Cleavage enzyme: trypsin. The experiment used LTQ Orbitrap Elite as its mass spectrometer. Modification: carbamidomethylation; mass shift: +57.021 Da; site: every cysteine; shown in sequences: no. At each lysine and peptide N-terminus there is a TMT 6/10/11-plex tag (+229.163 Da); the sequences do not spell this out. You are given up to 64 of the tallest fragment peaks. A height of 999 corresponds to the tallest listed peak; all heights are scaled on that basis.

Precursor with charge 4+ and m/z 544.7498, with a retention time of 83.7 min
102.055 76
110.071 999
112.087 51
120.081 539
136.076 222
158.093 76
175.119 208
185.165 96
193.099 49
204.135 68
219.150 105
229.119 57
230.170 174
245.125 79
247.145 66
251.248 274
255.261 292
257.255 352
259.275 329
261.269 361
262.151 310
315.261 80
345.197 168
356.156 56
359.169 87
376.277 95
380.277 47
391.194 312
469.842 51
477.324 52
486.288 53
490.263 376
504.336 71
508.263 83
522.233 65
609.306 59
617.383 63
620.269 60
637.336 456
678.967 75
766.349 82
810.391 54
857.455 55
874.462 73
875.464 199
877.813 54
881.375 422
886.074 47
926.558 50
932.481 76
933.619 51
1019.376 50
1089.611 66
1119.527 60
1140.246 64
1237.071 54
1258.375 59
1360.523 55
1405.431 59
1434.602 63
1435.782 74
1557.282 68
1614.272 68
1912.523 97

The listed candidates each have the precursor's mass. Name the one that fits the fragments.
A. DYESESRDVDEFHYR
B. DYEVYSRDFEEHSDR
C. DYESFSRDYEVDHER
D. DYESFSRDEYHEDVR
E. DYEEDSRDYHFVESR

DYEEDSRDYHFVESR, labeled E.

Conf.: confident, 99%
Identified fragments: immonium H (110.071); immonium F (120.081); y_5+ (637.336); b_5+ (881.375); y_4+ (490.263); y_3+ (391.194); y_2+ (262.151); immonium Y (136.076); y_1+ (175.119); tag ion (230.170); b_1+ (345.197); int FV-CO (219.150); int DSR (359.169); b_2+ (508.263); b_4+ (766.349); y_2-NH3+ (245.125); immonium E (102.055); y_1-NH3+ (158.093); int FV (247.145); int SRDY (522.233); b_8++ (620.269); a_3+ (609.306); int VE (229.119); immonium R-NH3 (112.087)